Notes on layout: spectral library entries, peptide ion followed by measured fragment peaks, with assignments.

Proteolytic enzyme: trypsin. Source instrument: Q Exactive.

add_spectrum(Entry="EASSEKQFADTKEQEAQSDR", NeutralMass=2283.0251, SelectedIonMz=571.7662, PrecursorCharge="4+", peakList=[(101.071, 11, "immonium Q"), (102.056, 17, "a1+"), (103.054, 1), (112.088, 3, "immonium R-NH3"), (115.087, 2), (116.071, 5), (118.731, 2), (120.082, 71, "immonium F"), (129.066, 7), (129.103, 100), (129.809, 2), (130.087, 5), (136.076, 31), (146.336, 2), (147.114, 14), (155.082, 19), (157.061, 8), (158.093, 15, "y1-NH3+"), (173.093, 16, "a2+"), (175.120, 56, "y1+"), (179.647, 2), (183.077, 13, "b2-H2O+"), (191.119, 2), (195.114, 3), (199.072, 7), (206.093, 13), (207.114, 15), (209.319, 2), (212.140, 5, "internal-TK-H2O"), (222.125, 3), (223.108, 2), (230.150, 7, "internal-TK"), (231.115, 2), (235.108, 16), (240.099, 3), (240.134, 9, "internal-EK-H2O"), (246.182, 3), (258.145, 3, "internal-EK"), (260.198, 3), (268.650, 2), (270.109, 3, "b3-H2O+"), (273.120, 3, "y2-NH3+"), (276.136, 2, "internal-QF"), (286.106, 2), (312.166, 2), (321.122, 3), (321.156, 41), (338.184, 4), (343.211, 2), (362.698, 2), (377.181, 15, "y3+"), (443.202, 3), (450.223, 15), (472.281, 5), (487.231, 4, "y4-H2O+"), (488.213, 8, "y4-NH3+"), (494.258, 2), (505.239, 17, "y4+"), (507.687, 2), (527.240, 3, "b14+++"), (537.247, 4, "y9-NH3++"), (555.259, 9), (561.265, 2), (576.274, 20, "y5+"), (587.289, 2, "y10-H2O++"), (596.287, 8, "y10++"), (614.274, 2, "b6-H2O+"), (631.308, 6), (644.794, 2, "y11-H2O++"), (653.796, 5, "y11++"), (674.320, 4), (689.326, 4, "y12++"), (705.320, 11, "y6+"), (708.329, 2), (724.326, 4), (742.340, 16, "b7-H2O+"), (800.377, 3), (816.354, 5, "y7-NH3+"), (833.379, 19, "y7+"), (899.441, 10), (944.390, 4), (962.425, 20, "y8+"), (963.413, 12), (964.436, 3), (1042.104, 3), (1090.516, 19, "y9+"), (1119.107, 3), (1155.063, 3), (1779.338, 4), (1992.498, 4), (2163.011, 3), (2269.203, 3)])
P(correct): 99%

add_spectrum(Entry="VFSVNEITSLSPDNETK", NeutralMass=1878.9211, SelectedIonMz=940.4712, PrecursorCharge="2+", peakList=[(120.081, 54, "immonium F"), (129.103, 10, "y1-H2O+"), (130.087, 6, "y1-NH3+"), (136.076, 3), (141.102, 2), (147.113, 7, "y1+"), (157.097, 2, "internal-SP-CO"), (159.113, 15, "internal-SV-CO"), (169.097, 5, "internal-SV-H2O"), (185.092, 6, "internal-SP"), (186.124, 2, "internal-VN-CO"), (187.108, 12, "internal-SV"), (200.139, 2), (201.124, 4, "internal-SL"), (204.135, 2), (207.113, 3, "internal-FS-CO"), (213.088, 5, "internal-PD"), (214.119, 6, "internal-VN"), (215.103, 3), (215.140, 2, "internal-IT"), (217.099, 2, "internal-FS-H2O"), (219.149, 47, "a2+"), (226.083, 8, "internal-NE-H2O"), (230.114, 2), (230.150, 3, "y2-H2O+"), (235.108, 10, "internal-FS"), (244.093, 39, "internal-NE"), (246.127, 7), (247.145, 40, "b2+"), (248.163, 12, "y2+"), (283.140, 2, "internal-SVN-H2O"), (284.161, 2), (298.141, 5), (299.137, 2), (300.119, 2, "internal-SPD"), (301.152, 9, "internal-SVN"), (316.167, 64, "b3-H2O+"), (326.171, 2), (327.130, 10, "internal-PDN"), (334.177, 27, "b3+"), (339.167, 2, "internal-NEI-H2O"), (343.162, 15, "internal-VNE"), (344.161, 2), (357.178, 20, "internal-NEI"), (359.120, 2, "internal-DNE"), (359.191, 7, "y3-H2O+"), (377.204, 5, "y3+"), (386.170, 3), (387.240, 5), (405.250, 2), (412.182, 8), (414.157, 2), (415.234, 6, "b4-H2O+"), (428.178, 2), (430.196, 16, "internal-SVNE"), (443.675, 2), (448.223, 2, "internal-FSVN"), (456.173, 17, "internal-PDNE"), (458.226, 2, "internal-NEIT"), (474.219, 3, "y4-NH3+"), (484.253, 4), (491.247, 28, "y4+"), (498.255, 3), (502.266, 2), (512.260, 2), (517.263, 10), (525.270, 2), (530.261, 6, "b5-NH3+"), (539.207, 2), (540.200, 2), (543.204, 9), (557.219, 5, "internal-PDNET"), (559.255, 3), (577.263, 7), (606.275, 6, "y5+"), (613.299, 2), (658.324, 3, "b6-H2O+"), (659.306, 3, "b6-NH3+"), (668.287, 2), (676.333, 3, "b6+"), (685.317, 7, "y6-H2O+"), (686.301, 14, "y6-NH3+"), (690.341, 2), (703.326, 100, "y6+"), (755.333, 3), (772.350, 6, "y7-H2O+"), (773.334, 9, "y7-NH3+"), (790.359, 62, "y7+"), (844.371, 3), (903.445, 15, "y8+"), (972.463, 2, "y9-H2O+"), (973.431, 2), (990.476, 31, "y9+"), (1073.513, 4, "y10-H2O+"), (1091.527, 62, "y10+"), (1093.517, 3), (1187.573, 2, "y11-NH3+"), (1204.613, 17, "y11+"), (1333.640, 3, "y12+"), (1447.671, 11)])
P(correct): 99%

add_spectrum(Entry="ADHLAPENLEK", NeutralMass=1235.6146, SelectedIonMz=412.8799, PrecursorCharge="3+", peakList=[(101.107, 2, "immonium K"), (102.056, 20, "immonium E"), (110.072, 82, "immonium H"), (112.087, 3), (112.190, 3), (120.081, 19), (129.102, 49, "y1-H2O+"), (130.086, 31, "y1-NH3+"), (136.076, 5), (138.067, 3), (141.066, 12), (141.102, 3), (143.117, 3), (147.113, 31, "y1+"), (155.081, 10), (157.097, 2), (169.061, 12, "b2-H2O+"), (173.129, 25), (175.119, 18), (183.113, 5), (186.087, 9), (189.124, 6), (199.108, 9), (200.139, 14), (201.124, 7), (209.103, 14), (211.108, 4), (223.154, 4), (225.099, 4), (226.082, 4), (227.102, 14), (228.134, 17), (235.118, 3), (237.135, 3), (239.659, 5), (240.134, 9), (240.631, 19), (243.134, 3), (244.093, 3), (251.151, 11), (253.093, 19), (257.163, 2), (258.145, 27, "y2-H2O+"), (267.638, 7), (268.167, 3), (276.155, 19, "y2+"), (290.161, 5), (294.144, 4), (296.137, 4, "a3+"), (303.153, 2, "b6++"), (304.178, 3), (306.119, 29, "b3-H2O+"), (308.172, 12), (311.145, 14), (311.172, 3), (315.177, 6), (318.189, 3), (322.149, 3), (323.135, 4, "internal-PEN-H2O"), (324.130, 100, "b3+"), (336.203, 36), (339.165, 3, "internal-ENL-H2O"), (341.146, 14, "internal-PEN"), (350.144, 10), (357.179, 10, "internal-ENL"), (360.706, 7), (365.190, 6, "y6++"), (366.177, 6, "internal-DHL"), (373.256, 13), (379.243, 4), (389.240, 13, "y3+"), (395.167, 6), (407.241, 41), (409.221, 21, "a4+"), (419.206, 6, "b4-H2O+"), (421.182, 16), (437.215, 67, "b4+"), (447.252, 2), (448.766, 3), (454.222, 3), (465.207, 3), (468.247, 2), (480.257, 6, "a5+"), (486.262, 6, "y4-NH3+"), (486.337, 9), (490.240, 3, "b5-H2O+"), (503.280, 19, "y4+"), (506.307, 18), (508.186, 2), (508.250, 68, "b5+"), (536.280, 9), (543.362, 42), (573.060, 3), (614.313, 16, "y5-H2O+"), (623.312, 7), (632.320, 14, "y5+"), (635.356, 29), (640.415, 85), (694.354, 4), (896.028, 4)])
P(correct): 99%